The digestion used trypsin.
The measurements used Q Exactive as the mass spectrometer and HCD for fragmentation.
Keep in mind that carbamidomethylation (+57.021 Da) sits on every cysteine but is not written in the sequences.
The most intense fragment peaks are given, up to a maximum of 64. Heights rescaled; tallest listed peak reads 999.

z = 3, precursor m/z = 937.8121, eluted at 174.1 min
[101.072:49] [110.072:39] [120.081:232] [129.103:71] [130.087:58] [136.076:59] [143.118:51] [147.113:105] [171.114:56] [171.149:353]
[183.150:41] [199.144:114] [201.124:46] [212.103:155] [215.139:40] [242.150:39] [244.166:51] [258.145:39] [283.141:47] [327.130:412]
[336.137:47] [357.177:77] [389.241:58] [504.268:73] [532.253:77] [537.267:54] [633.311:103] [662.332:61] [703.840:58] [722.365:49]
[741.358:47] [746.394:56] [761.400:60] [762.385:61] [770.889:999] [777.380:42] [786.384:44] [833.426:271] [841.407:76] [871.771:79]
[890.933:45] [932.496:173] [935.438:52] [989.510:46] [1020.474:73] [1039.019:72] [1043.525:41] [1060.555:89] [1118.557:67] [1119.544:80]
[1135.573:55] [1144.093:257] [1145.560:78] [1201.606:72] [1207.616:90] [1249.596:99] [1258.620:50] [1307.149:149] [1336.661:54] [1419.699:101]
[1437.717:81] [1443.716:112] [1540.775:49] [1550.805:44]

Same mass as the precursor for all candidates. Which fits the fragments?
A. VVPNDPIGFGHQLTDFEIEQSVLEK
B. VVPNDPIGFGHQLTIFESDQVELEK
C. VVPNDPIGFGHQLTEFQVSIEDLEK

Selected: C, VVPNDPIGFGHQLTEFQVSIEDLEK. A count of matched b and y ions gives 11 for A, 11 for B and 18 for C.

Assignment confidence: firm
Explained peaks:
| m/z | ion |
|---|---|
| 327.130 | PND internal |
| 171.149 | a2+ |
| 833.426 | y7+ |
| 1144.093 | y20++ |
| 120.081 | F immonium |
| 932.496 | y8+ |
| 212.103 | PN internal |
| 1307.149 | y23++ |
| 199.144 | b2+ |
| 147.113 | y1+ |
| 633.311 | y5+ |
| 1419.699 | y12-H2O+ |
| 1207.616 | y10+ |
| 1060.555 | y9+ |
| 1437.717 | y12+ |
| 871.771 | y23+++ |
| 504.268 | y4+ |
| 1039.019 | y18++ |
| 1201.606 | y21++ |
| 129.103 | y1-H2O+ |
| 389.241 | y3+ |
| 130.087 | y1-NH3+ |
| 171.114 | IG internal |
| 746.394 | y6+ |
| 1135.573 | y20-NH3++ |
| 537.267 | PNDPI internal |
| 1336.661 | y11+ |
| 143.118 | IG-CO internal |
| 1258.620 | y22++ |
| 101.072 | Q immonium |
| 201.124 | SI internal |
| 1550.805 | y13+ |
| 1043.525 | y9-NH3+ |
| 215.139 | LT internal |
| 110.072 | H immonium |
| 242.150 | QL internal |
| 258.145 | y2-H2O+ |